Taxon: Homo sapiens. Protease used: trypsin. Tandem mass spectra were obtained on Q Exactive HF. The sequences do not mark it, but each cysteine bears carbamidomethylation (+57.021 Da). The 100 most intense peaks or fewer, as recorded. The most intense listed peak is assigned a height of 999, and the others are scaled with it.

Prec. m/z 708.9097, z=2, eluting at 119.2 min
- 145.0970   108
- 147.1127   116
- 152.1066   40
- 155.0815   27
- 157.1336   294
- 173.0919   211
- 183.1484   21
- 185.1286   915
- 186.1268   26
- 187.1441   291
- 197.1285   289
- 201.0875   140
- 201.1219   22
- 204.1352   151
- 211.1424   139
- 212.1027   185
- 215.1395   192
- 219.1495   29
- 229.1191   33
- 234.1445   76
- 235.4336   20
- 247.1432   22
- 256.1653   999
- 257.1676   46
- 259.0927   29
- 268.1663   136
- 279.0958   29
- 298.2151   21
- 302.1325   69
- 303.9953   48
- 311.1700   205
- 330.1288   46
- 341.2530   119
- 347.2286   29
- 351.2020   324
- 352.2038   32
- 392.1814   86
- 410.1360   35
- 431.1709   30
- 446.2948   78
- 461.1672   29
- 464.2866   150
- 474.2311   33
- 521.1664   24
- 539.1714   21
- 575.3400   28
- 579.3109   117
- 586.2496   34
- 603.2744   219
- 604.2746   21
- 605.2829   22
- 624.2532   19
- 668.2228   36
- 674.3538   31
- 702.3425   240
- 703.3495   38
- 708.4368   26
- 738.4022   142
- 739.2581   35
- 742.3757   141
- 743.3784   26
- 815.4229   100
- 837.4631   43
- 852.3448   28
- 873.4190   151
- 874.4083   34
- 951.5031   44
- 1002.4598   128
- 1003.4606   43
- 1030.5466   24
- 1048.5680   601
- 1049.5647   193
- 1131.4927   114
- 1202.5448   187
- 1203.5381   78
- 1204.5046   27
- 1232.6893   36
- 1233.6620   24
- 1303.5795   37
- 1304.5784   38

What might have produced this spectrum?
LAALPNVYEVISK (prob. 99%)

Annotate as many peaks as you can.
256.17	b3
185.13	b2
1048.57	y9
157.13	a2
702.34	internal PNVYEV
603.27	internal PNVYE
311.17	internal PNV
1049.56	y9 13C
738.40	y6
147.11	y1
392.18	internal VYE
446.29	y4
234.14	y2
257.17	b3 13C
837.46	y7
703.35	internal PNVYEV 13C
1232.69	y11
474.23	internal PNVY
347.23	y3
575.34	y5
1030.55	y9-18
604.27	internal PNVYE 13C

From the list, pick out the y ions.
y1, y2, y3, y4, y5, y6, y7, y9 and y11.